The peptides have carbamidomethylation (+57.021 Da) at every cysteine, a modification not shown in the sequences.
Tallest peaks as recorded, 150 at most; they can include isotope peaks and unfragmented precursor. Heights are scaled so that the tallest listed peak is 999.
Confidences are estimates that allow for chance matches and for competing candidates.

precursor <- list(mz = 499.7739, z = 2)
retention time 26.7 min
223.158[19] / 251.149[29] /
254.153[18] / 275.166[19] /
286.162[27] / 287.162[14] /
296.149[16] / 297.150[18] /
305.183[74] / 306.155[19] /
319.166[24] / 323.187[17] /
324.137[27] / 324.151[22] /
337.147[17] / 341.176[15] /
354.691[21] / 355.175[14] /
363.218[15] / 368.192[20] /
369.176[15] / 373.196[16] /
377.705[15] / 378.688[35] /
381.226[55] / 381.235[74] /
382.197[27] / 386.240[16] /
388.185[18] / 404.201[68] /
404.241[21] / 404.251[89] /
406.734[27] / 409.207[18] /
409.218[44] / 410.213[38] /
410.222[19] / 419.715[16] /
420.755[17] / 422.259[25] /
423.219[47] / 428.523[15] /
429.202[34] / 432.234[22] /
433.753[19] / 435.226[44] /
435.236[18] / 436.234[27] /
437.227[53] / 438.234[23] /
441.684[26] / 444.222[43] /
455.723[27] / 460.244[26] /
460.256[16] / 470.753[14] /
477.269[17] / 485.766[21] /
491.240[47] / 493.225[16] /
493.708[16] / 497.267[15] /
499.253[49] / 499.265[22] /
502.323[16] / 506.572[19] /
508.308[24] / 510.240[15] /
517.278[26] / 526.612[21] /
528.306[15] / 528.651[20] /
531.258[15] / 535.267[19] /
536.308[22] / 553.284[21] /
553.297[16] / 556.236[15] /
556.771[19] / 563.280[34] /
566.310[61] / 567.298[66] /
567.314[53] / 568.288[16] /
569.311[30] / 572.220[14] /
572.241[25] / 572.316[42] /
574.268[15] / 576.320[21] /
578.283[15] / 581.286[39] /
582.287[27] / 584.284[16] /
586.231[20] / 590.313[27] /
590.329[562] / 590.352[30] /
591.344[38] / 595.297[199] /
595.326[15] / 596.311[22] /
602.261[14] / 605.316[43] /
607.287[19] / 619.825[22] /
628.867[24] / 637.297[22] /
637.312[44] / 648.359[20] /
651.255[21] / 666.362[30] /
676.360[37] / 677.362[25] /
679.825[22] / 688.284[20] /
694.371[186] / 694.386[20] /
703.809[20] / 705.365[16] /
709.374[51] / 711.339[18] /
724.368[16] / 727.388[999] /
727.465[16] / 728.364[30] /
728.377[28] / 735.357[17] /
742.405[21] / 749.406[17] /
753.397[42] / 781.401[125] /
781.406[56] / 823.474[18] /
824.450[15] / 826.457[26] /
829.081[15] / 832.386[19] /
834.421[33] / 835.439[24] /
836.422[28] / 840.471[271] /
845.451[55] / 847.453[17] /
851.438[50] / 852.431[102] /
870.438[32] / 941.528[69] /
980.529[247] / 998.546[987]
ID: GTLHWVSAK (0.99)
PTMs: none; Elemental formula: C46H71N13O12; Calculated mass: 997.5345 Da; Mass error: -1.3 ppm; Matched intensity: 56%; Backbone bonds with an ion: 8 of 8; Precursor neutral mass: 997.533 Da; Residues whose order the peaks leave open: none
Fragment matches: {"251.149": "int. LH", "254.153": "b3-18", "305.183": "y3", "381.226": "a4", "382.197": "b7-18^2+", "386.240": "y4-18", "404.251": "y4", "409.218": "b4", "410.222": "b4 isotope", "437.227": "int. LHW", "438.234": "int. LHW isotope", "444.222": "int. WVSA", "572.316": "y5-18", "590.329": "y5", "595.297": "b5", "676.360": "b6-18", "677.362": "b6-18 isotope", "694.371": "b6", "709.374": "y6-18", "727.388": "y6", "781.401": "b7", "834.421": "b8-18", "840.471": "y7", "852.431": "b8", "941.528": "y8", "998.546": "prec"}

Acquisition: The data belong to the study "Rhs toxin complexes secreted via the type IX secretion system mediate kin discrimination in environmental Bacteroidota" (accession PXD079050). Taxonomy: Chryseobacterium nematophagum. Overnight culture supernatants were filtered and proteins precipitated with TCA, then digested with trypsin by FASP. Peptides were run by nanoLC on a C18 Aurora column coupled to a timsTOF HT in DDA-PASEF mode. The protease here was trypsin. The instrument was timsTOF HT.